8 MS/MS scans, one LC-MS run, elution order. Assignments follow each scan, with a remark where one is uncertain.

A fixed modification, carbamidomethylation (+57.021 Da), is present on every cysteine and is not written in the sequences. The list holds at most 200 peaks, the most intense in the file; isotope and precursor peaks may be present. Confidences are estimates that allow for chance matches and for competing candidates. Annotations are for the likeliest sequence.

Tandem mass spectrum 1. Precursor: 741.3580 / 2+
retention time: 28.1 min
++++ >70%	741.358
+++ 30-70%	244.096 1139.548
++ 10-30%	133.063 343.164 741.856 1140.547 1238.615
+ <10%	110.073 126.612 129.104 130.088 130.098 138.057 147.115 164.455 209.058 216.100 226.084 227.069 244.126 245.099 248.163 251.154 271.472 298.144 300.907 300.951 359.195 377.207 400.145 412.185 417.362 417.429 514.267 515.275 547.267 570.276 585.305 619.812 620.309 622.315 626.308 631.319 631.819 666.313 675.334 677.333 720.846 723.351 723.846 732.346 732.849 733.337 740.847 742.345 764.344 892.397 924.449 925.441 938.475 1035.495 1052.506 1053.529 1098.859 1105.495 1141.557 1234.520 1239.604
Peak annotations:
m/z 110.073: Imm-H
m/z 129.104: y1-H2O
m/z 130.088: y1-NH3
m/z 147.115: y1
m/z 216.100: a2
m/z 226.084: b2-H2O
m/z 227.069: b2-NH3
m/z 244.096: b2
m/z 245.099: b2 isotope
m/z 248.163: y2
m/z 343.164: b3
m/z 359.195: y3-H2O
m/z 377.207: y3
m/z 412.185: b4-H2O
m/z 514.267: y4
m/z 515.275: y4 isotope
m/z 570.276: y10++
m/z 585.305: y5
m/z 619.812: y11++
m/z 620.309: y11++ isotope
m/z 675.334: y12-NH3++
m/z 732.346: prec-H2O++
m/z 732.849: prec-H2O++ isotope
m/z 741.358: prec++
m/z 741.856: prec++ isotope
m/z 924.449: y8
m/z 1035.495: y9-NH3
m/z 1052.506: y9
m/z 1105.495: b10
m/z 1139.548: y10
m/z 1140.547: y10 isotope
m/z 1141.557: y10 2nd isotope
m/z 1238.615: y11
Proposed peptide: DQVSQD[Dehydrated]EIAHETK (0.60) / DQVSQDE[Dehydrated]IAHETK (0.30)
These differ only in where the modification sits.
Neutral mass: 1480.701 Da

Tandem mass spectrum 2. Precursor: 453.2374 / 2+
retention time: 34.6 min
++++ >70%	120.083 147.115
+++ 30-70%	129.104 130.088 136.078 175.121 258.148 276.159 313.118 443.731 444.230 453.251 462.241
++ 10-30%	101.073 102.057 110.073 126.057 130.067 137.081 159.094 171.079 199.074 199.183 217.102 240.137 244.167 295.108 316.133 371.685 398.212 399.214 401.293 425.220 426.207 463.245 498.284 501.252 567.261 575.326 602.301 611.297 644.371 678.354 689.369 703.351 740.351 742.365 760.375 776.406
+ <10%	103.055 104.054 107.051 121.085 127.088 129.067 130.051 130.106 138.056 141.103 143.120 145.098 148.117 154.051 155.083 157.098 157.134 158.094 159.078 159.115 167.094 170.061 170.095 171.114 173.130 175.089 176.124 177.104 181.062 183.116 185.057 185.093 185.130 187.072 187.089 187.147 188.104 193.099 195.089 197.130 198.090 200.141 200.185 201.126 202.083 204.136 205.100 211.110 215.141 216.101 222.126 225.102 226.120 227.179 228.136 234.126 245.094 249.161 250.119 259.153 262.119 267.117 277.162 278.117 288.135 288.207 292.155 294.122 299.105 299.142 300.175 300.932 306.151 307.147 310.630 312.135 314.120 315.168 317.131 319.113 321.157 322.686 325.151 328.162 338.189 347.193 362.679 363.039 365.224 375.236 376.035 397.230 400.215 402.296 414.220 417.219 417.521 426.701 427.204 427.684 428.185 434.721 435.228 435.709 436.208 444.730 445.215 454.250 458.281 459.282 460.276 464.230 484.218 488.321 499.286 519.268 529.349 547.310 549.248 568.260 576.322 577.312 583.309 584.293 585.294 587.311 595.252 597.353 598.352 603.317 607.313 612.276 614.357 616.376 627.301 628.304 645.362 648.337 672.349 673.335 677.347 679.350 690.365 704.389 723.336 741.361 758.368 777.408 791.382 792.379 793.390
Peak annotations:
m/z 101.073: a1
m/z 102.057: Imm-E
m/z 129.104: y1-H2O
m/z 130.088: y1-NH3
m/z 147.115: y1
m/z 148.117: y1 isotope
m/z 159.094: Imm-W
m/z 188.104: a2
m/z 198.090: b2-H2O
m/z 199.074: b2-NH3
m/z 216.101: b2
m/z 258.148: y2-H2O
m/z 259.153: y2-H2O isotope
m/z 276.159: y2
m/z 277.162: y2 isotope
m/z 312.135: b3-H2O
m/z 313.118: b3-NH3
m/z 314.120: b3-NH3 isotope
m/z 315.168: int SNL
m/z 414.220: int NLW
m/z 425.220: b4-H2O
m/z 426.207: b4-NH3
m/z 443.731: prec-H2O++
m/z 444.230: y3-H2O
m/z 445.215: y3-NH3
m/z 462.241: y3
m/z 463.245: y3 isotope
m/z 501.252: int SNLW
m/z 575.326: y4
m/z 611.297: b5-H2O
m/z 672.349: y5-NH3
m/z 689.369: y5
m/z 740.351: b6-H2O
m/z 741.361: b6-H2O isotope
m/z 776.406: y6
m/z 777.408: y6 isotope
Proposed peptide: QSNLWEK via the M+1 peak (0.99)
Mods: none; Backbone bonds with an ion: 6 of 6; Neutral mass: 904.460 Da (M+1 peak); Residues the ladder does not order: none

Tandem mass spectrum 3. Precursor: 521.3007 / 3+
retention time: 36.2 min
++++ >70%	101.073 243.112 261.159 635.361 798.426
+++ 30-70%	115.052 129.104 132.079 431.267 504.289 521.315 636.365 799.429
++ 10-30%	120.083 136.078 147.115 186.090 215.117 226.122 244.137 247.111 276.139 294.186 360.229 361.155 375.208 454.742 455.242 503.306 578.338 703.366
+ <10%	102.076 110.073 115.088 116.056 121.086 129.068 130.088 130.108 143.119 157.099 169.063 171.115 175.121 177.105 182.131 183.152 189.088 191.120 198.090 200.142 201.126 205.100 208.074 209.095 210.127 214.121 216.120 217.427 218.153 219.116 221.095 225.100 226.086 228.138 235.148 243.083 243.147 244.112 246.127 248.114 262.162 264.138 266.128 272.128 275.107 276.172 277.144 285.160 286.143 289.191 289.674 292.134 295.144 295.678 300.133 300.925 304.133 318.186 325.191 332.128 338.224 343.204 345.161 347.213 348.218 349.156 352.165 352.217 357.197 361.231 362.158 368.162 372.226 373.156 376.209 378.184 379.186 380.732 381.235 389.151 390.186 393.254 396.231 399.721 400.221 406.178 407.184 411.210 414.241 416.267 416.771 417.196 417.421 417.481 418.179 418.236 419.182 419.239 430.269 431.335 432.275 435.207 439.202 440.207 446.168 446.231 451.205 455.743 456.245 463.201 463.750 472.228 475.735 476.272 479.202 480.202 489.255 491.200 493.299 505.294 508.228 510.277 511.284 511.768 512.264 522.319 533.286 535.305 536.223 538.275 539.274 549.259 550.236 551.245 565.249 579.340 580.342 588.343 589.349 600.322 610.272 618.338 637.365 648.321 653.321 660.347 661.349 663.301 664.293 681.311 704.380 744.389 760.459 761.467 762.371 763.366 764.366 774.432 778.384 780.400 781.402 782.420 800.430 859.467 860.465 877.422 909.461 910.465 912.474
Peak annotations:
m/z 110.073: Imm-H
m/z 129.104: y1-H2O
m/z 130.088: y1-NH3
m/z 130.108: y1-H2O isotope
m/z 147.115: y1
m/z 200.142: y2-H2O
m/z 201.126: y2-NH3
m/z 218.153: y2
m/z 289.191: y3
m/z 295.678: b6++
m/z 380.732: b8++
m/z 381.235: b8++ isotope
m/z 400.221: y4-H2O
m/z 418.236: y4
m/z 419.239: y4 isotope
m/z 430.269: b9++
m/z 476.272: b5-NH3
m/z 493.299: b5
m/z 535.305: y11++
m/z 588.343: y6
m/z 589.349: y6 isotope
m/z 703.366: y7
m/z 760.459: b8
m/z 761.467: b8 isotope
m/z 859.467: y9
m/z 860.465: y9 isotope
Proposed peptide: KVHGAPLGVDGIEAAK (0.90)
Mods: none; Precursor mass error: +11.4 ppm; Backbone bonds with an ion: 10 of 15; Neutral mass: 1560.880 Da; Termini: one end was not made by the enzyme; Residues the ladder does not order: K1-A5, G11-I12

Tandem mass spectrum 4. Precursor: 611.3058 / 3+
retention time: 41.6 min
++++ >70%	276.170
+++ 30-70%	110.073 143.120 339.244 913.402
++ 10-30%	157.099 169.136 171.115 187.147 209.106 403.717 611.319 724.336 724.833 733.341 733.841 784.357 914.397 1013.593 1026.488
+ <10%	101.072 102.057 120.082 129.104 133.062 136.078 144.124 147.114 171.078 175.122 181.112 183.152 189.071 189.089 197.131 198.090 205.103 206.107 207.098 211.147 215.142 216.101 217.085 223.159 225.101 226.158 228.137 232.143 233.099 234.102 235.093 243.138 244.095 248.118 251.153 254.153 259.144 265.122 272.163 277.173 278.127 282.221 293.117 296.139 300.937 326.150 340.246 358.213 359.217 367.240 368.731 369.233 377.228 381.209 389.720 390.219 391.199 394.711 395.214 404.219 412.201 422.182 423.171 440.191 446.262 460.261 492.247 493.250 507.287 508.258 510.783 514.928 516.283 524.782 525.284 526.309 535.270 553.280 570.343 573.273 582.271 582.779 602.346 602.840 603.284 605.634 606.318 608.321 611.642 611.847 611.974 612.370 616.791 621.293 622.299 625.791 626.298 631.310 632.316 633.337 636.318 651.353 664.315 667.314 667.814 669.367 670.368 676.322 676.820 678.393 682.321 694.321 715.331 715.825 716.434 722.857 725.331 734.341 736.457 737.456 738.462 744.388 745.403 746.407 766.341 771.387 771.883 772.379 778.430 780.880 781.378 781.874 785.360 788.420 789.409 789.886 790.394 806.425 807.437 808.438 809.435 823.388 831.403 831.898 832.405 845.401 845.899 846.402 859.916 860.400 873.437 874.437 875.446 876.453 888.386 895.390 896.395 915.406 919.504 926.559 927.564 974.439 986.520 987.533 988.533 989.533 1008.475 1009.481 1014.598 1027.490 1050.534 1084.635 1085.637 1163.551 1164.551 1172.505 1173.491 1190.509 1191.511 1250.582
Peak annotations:
m/z 102.057: Imm-E
m/z 110.073: Imm-H
m/z 136.078: Imm-Y
m/z 143.120: a2
m/z 144.124: a2 isotope
m/z 171.078: int T[Dehydrated]S
m/z 171.115: b2
m/z 175.122: y1
m/z 187.147: int IT-CO
m/z 189.089: int TD-CO
m/z 197.131: int IT-H2O
m/z 198.090: int NT[Dehydrated]
m/z 215.142: int IT
m/z 217.085: int TD
m/z 223.159: int HI-CO
m/z 225.101: int SH
m/z 228.137: int IN
m/z 243.138: int IE
m/z 251.153: int HI
m/z 254.153: b3-H2O
m/z 259.144: y2-NH3
m/z 265.122: int EY-CO
m/z 272.163: b3
m/z 276.170: y2
m/z 277.173: y2 isotope
m/z 293.117: int EY
m/z 367.240: b4-H2O
m/z 391.199: y3
m/z 394.711: b8-H2O++
m/z 395.214: b8-H2O++ isotope
m/z 403.717: b8++
m/z 404.219: b8++ isotope
m/z 422.182: int NT[Dehydrated]SH
m/z 460.261: b9++
m/z 492.247: y4
m/z 493.250: y4 isotope
m/z 524.782: b10++
m/z 525.284: b10++ isotope
m/z 573.273: y9-H2O++
m/z 603.284: y5-H2O
m/z 605.634: prec-NH3+++
m/z 606.318: b11++
m/z 616.791: y10-H2O++
m/z 621.293: y5
m/z 622.299: y5 isotope
m/z 625.791: y10++
m/z 626.298: y10++ isotope
m/z 651.353: b7-H2O
m/z 667.314: y11++
m/z 667.814: y11++ isotope
m/z 669.367: b7
m/z 670.368: b7 isotope
m/z 715.331: y12-H2O++
m/z 715.825: y12-NH3++
m/z 724.336: y12++
m/z 724.833: y12++ isotope
m/z 725.331: y12++ 2nd isotope
m/z 766.341: y6-H2O
m/z 778.430: a8
m/z 780.880: y13++
m/z 781.378: y13++ isotope
m/z 781.874: y13++ 2nd isotope
m/z 784.357: y6
m/z 785.360: y6 isotope
m/z 788.420: b8-H2O
m/z 806.425: b8
m/z 831.403: y14++
m/z 831.898: y14++ isotope
m/z 832.405: y14++ 2nd isotope
m/z 895.390: y7-H2O
m/z 896.395: y7-H2O isotope
m/z 913.402: y7
m/z 914.397: y7 isotope
m/z 915.406: y7 2nd isotope
m/z 919.504: b9
m/z 1008.475: y8-H2O
m/z 1009.481: y8-H2O isotope
m/z 1026.488: y8
m/z 1027.490: y8 isotope
m/z 1163.551: y9
m/z 1164.551: y9 isotope
m/z 1250.582: y10
Proposed peptide: GITINT[Dehydrated]SHIEYETDTR (0.80)
Neutral mass: 1830.896 Da

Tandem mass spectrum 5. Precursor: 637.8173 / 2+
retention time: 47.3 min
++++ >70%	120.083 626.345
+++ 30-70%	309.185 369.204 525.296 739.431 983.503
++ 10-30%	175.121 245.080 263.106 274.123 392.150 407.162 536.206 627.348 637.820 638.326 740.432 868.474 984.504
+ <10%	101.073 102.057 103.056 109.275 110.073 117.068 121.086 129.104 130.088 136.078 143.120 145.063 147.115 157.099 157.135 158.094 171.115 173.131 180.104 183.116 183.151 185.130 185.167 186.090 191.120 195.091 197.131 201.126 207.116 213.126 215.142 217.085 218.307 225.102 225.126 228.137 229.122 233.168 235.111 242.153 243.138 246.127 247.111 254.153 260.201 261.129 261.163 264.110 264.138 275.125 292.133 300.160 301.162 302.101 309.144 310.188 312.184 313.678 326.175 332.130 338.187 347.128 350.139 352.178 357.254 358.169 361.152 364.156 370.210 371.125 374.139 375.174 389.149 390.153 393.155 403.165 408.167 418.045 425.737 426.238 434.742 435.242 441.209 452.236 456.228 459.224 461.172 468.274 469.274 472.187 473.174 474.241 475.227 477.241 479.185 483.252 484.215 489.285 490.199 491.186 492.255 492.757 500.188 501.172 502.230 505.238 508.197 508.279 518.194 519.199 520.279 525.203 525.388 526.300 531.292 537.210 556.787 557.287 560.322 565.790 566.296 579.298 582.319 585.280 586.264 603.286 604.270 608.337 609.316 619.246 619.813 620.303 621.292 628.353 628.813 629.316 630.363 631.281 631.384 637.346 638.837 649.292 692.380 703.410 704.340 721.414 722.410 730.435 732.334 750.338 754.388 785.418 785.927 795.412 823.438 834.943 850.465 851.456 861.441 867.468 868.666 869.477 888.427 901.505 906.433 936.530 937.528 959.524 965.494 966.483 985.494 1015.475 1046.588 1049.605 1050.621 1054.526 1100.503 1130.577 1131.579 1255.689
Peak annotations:
m/z 102.057: Imm-E
m/z 110.073: Imm-H
m/z 117.068: a2
m/z 120.083: Imm-F
m/z 121.086: Imm-F isotope
m/z 129.104: int GV-CO
m/z 145.063: b2
m/z 157.099: int GV
m/z 158.094: y1-NH3
m/z 175.121: y1
m/z 195.091: int GH
m/z 197.131: int IT-H2O
m/z 207.116: int SF-CO
m/z 215.142: int IT
m/z 217.085: int DE-CO
m/z 225.126: int EI-H2O
m/z 235.111: int SF
m/z 243.138: int EI
m/z 245.080: int DE
m/z 263.106: int FD
m/z 264.110: int FD isotope
m/z 264.138: a3
m/z 274.123: b3-H2O
m/z 275.125: b3-H2O isotope
m/z 292.133: b3
m/z 312.184: y2
m/z 313.678: y6++
m/z 332.130: int SFD-H2O
m/z 350.139: int SFD
m/z 352.178: y3-NH3
m/z 369.204: y3
m/z 370.210: y3 isotope
m/z 374.139: int FDE-H2O
m/z 389.149: b4-H2O
m/z 390.153: b4-H2O isotope
m/z 392.150: int FDE
m/z 393.155: int FDE isotope
m/z 407.162: b4
m/z 408.167: b4 isotope
m/z 425.737: y8-H2O++
m/z 426.238: y8-H2O++ isotope
m/z 434.742: y8++
m/z 435.242: y8++ isotope
m/z 468.274: y4
m/z 469.274: y4 isotope
m/z 479.185: int SFDE
m/z 483.252: y9-H2O++
m/z 492.255: y9++
m/z 492.757: y9++ isotope
m/z 505.238: int FDEI
m/z 518.194: b5-H2O
m/z 519.199: b5-H2O isotope
m/z 525.296: y5
m/z 526.300: y5 isotope
m/z 536.206: b5
m/z 537.210: b5 isotope
m/z 556.787: y10-H2O++
m/z 557.287: y10-H2O++ isotope
m/z 565.790: y10++
m/z 566.296: y10++ isotope
m/z 608.337: y6-H2O
m/z 609.316: y6-NH3
m/z 621.292: a6
m/z 626.345: y6
m/z 627.348: y6 isotope
m/z 628.353: y6 2nd isotope
m/z 628.813: prec-H2O++
m/z 629.316: prec-H2O++ isotope
m/z 631.281: b6-H2O
m/z 637.820: prec++
m/z 638.326: prec++ isotope
m/z 649.292: b6
m/z 721.414: y7-H2O
m/z 732.334: b7-H2O
m/z 739.431: y7
m/z 740.432: y7 isotope
m/z 750.338: b7
m/z 850.465: y8-H2O
m/z 851.456: y8-NH3
m/z 868.474: y8
m/z 869.477: y8 isotope
m/z 888.427: b9-H2O
m/z 906.433: b9
m/z 965.494: y9-H2O
m/z 966.483: y9-NH3
m/z 983.503: y9
m/z 984.504: y9 isotope
m/z 1130.577: y10
m/z 1131.579: y10 isotope
Proposed peptide: GSFDEITGVGHR (0.99)
Mods: none; Precursor mass error: +11.7 ppm; Backbone bonds with an ion: 10 of 11; Neutral mass: 1273.620 Da; Termini: one end was not made by the enzyme; Residues the ladder does not order: G1-S2

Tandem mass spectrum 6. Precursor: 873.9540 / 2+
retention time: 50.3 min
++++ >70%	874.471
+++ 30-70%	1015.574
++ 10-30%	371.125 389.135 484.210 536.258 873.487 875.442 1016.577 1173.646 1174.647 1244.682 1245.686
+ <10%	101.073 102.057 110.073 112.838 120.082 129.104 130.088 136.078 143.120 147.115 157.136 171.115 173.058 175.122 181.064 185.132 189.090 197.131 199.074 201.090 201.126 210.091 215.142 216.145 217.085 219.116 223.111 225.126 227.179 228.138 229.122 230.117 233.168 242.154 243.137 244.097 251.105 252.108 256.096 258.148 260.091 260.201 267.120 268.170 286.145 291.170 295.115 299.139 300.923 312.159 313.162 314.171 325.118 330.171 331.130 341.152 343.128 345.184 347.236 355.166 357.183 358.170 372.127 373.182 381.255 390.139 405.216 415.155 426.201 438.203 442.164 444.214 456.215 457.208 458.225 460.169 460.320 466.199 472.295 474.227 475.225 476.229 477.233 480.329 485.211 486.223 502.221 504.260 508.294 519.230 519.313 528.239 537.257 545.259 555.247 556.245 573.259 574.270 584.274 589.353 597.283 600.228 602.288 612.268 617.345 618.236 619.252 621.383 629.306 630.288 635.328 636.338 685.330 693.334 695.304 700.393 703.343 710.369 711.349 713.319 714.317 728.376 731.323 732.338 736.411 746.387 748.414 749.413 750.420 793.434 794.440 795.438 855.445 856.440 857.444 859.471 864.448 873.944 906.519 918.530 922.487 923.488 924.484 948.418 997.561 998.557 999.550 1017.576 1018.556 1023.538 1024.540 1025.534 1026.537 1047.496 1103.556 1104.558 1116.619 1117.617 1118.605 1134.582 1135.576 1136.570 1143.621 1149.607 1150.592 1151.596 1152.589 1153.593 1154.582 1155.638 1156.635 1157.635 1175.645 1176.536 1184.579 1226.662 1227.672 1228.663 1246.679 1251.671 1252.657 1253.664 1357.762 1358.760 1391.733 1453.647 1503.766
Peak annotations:
m/z 102.057: a1
m/z 129.104: y1-H2O
m/z 130.088: y1-NH3
m/z 143.120: int GI-CO
m/z 147.115: y1
m/z 157.136: int IA-CO
m/z 171.115: int GI
m/z 173.058: int GD
m/z 185.132: int IA
m/z 189.090: a2
m/z 199.074: b2-H2O
m/z 201.126: int DI-CO
m/z 217.085: b2
m/z 227.179: int IL
m/z 229.122: int DI
m/z 230.117: int AGT
m/z 242.154: int IAG
m/z 256.096: b3-H2O
m/z 260.091: int SGD
m/z 268.170: int PGI
m/z 286.145: int GDI
m/z 291.170: y3
m/z 357.183: int GDIA
m/z 371.125: b4-H2O
m/z 372.127: b4-H2O isotope
m/z 381.255: int PGIL
m/z 389.135: b4
m/z 390.139: b4 isotope
m/z 405.216: y4
m/z 474.227: a5
m/z 480.329: int PGILV
m/z 484.210: b5-H2O
m/z 485.211: b5-H2O isotope
m/z 502.221: b5
m/z 508.294: y10++
m/z 519.230: y5-NH3
m/z 536.258: y5
m/z 537.257: y5 isotope
m/z 555.247: b6-H2O
m/z 573.259: b6
m/z 602.288: a7
m/z 612.268: b7-H2O
m/z 630.288: b7
m/z 635.328: y6
m/z 713.319: b8-H2O
m/z 714.317: b8-H2O isotope
m/z 748.414: y7
m/z 749.413: y7 isotope
m/z 750.420: y7 2nd isotope
m/z 864.448: prec-H2O++
m/z 997.561: y10-H2O
m/z 998.557: y10-NH3
m/z 1015.574: y10
m/z 1016.577: y10 isotope
m/z 1017.576: y10 2nd isotope
m/z 1116.619: y11
m/z 1117.617: y11 isotope
m/z 1155.638: y12-H2O
m/z 1156.635: y12-H2O isotope
m/z 1157.635: y12-H2O 2nd isotope
m/z 1173.646: y12
m/z 1174.647: y12 isotope
m/z 1175.645: y12 2nd isotope
m/z 1226.662: y13-H2O
m/z 1227.672: y13-H2O isotope
m/z 1244.682: y13
m/z 1245.686: y13 isotope
m/z 1246.679: y13 2nd isotope
m/z 1357.762: y14
m/z 1358.760: y14 isotope
Proposed peptide: ESGDIAGTPGILVMNGSK via the M+1 peak (0.99)
Mods: none; Backbone bonds with an ion: 12 of 17; Neutral mass: 1745.893 Da (M+1 peak); Residues the ladder does not order: E1-S2, G3-D4, P9-I11, G16-S17

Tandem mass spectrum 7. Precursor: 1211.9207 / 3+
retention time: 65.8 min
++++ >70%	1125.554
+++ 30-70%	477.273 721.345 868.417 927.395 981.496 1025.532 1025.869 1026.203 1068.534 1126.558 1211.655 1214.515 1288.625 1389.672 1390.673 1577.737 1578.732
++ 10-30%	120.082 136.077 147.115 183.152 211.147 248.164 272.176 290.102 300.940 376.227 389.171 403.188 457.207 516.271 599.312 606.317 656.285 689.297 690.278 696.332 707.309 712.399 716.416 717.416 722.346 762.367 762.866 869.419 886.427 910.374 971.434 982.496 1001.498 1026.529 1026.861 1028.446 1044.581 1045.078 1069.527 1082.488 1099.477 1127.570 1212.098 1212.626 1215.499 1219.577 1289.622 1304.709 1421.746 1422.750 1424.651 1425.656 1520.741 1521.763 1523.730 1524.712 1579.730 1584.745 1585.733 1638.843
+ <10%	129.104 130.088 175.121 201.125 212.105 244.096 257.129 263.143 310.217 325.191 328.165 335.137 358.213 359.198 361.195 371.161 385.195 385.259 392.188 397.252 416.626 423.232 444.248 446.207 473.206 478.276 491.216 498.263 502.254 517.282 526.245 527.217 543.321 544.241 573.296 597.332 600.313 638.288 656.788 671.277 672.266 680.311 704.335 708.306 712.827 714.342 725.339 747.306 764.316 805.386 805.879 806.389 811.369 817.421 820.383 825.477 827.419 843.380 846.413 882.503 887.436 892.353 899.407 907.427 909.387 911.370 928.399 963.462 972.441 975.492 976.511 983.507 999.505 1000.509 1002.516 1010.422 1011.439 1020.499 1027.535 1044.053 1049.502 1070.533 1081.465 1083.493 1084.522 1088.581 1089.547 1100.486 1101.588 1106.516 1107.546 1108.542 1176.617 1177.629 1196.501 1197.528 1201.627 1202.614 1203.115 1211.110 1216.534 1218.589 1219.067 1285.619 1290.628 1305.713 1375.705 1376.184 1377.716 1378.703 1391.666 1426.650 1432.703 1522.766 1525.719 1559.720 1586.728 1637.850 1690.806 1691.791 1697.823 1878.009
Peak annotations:
m/z 120.082: Imm-F
m/z 129.104: y1-H2O
m/z 130.088: y1-NH3
m/z 136.077: Imm-Y
m/z 147.115: y1
m/z 183.152: int PI-CO
m/z 201.125: int SL
m/z 211.147: int PI
m/z 244.096: int NE
m/z 248.164: y2
m/z 257.129: int AAN
m/z 290.102: int SSD
m/z 310.217: int PIV
m/z 328.165: b4
m/z 358.213: y3-H2O
m/z 359.198: y3-NH3
m/z 376.227: y3
m/z 389.171: int VSSD
m/z 397.252: int PIVS
m/z 403.188: int SSDI
m/z 457.207: b5
m/z 477.273: y4
m/z 478.276: y4 isotope
m/z 527.217: b6-NH3
m/z 544.241: b6
m/z 599.312: int PIVSSD
m/z 600.313: int PIVSSD isotope
m/z 606.317: y5
m/z 689.297: b7-H2O
m/z 690.278: b7-NH3
m/z 707.309: b7
m/z 708.306: b7 isotope
m/z 721.345: y6
m/z 722.346: y6 isotope
m/z 747.306: b8-NH3
m/z 868.417: y7
m/z 869.419: y7 isotope
m/z 899.407: a9
m/z 909.387: b9-H2O
m/z 910.374: b9-NH3
m/z 911.370: b9-NH3 isotope
m/z 927.395: b9
m/z 928.399: b9 isotope
m/z 981.496: y8
m/z 982.496: y8 isotope
m/z 983.507: y8 2nd isotope
m/z 1028.446: b10
m/z 1068.534: y9
m/z 1081.465: b11-H2O
m/z 1099.477: b11
m/z 1100.486: b11 isotope
m/z 1107.546: y10-H2O
m/z 1108.542: y10-H2O isotope
m/z 1125.554: y10
m/z 1126.558: y10 isotope
m/z 1127.570: y10 2nd isotope
m/z 1196.501: b12-H2O
m/z 1214.515: b12
m/z 1288.625: y11
m/z 1289.622: y11 isotope
m/z 1290.628: y11 2nd isotope
m/z 1389.672: y12
m/z 1390.673: y12 isotope
m/z 1391.666: y12 2nd isotope
m/z 1424.651: b14
m/z 1425.656: b14 isotope
m/z 1426.650: b14 2nd isotope
m/z 1523.730: b15
Proposed peptide: AAANESYGYTADPIVSSDIIGM[Oxidation]TYGSLFDETQTK via the M+2 peak (0.90)
Mods: oxidation on M22; Backbone bonds with an ion: 22 of 33; Neutral mass: 3632.740 Da (M+2 peak); Residues the ladder does not order: A1-N4, G8-Y9, P13-I14, S16-M22

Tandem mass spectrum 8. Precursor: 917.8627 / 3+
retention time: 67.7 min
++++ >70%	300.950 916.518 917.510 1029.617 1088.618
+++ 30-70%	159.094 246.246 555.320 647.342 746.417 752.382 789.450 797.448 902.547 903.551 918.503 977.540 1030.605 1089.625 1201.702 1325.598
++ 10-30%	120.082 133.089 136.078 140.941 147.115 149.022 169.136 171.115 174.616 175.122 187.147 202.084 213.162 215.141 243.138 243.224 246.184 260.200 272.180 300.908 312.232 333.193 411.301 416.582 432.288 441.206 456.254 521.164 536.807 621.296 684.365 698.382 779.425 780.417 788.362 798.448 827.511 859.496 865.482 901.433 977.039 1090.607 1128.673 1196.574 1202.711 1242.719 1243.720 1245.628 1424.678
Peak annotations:
m/z 147.115: y1
m/z 159.094: Imm-W
m/z 215.141: a2
m/z 243.138: b2
m/z 260.200: y2
m/z 432.288: y4
m/z 441.206: int PVED
m/z 456.254: int PSASL
m/z 555.320: int PSASLV
m/z 698.382: b7
m/z 779.425: b8-H2O
m/z 789.450: y8
m/z 797.448: b8
m/z 798.448: b8 isotope
m/z 902.547: y9
m/z 903.551: y9 isotope
m/z 977.039: y18++
m/z 977.540: y18++ isotope
m/z 1088.618: y10
m/z 1089.625: y10 isotope
m/z 1201.702: y11
m/z 1202.711: y11 isotope
Proposed peptide: IEPSASLVPVEDPTLLWINSGVATLK via the M+2 peak (0.90)
Mods: none; Backbone bonds with an ion: 10 of 25; Neutral mass: 2750.566 Da (M+2 peak); Residues the ladder does not order: I1-E2, P3-L7, P9-L15, N19-V22, A23-T24

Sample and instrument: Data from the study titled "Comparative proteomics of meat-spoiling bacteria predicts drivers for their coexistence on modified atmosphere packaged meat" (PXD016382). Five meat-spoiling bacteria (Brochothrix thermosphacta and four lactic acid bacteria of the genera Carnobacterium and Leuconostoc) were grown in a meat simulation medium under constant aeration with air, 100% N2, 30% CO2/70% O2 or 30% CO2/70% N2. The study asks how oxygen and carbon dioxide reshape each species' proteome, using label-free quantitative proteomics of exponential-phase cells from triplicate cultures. Proteins were subjected to digestion with trypsin. Instrument used: Q Exactive HF-X. Fragmentation used: HCD.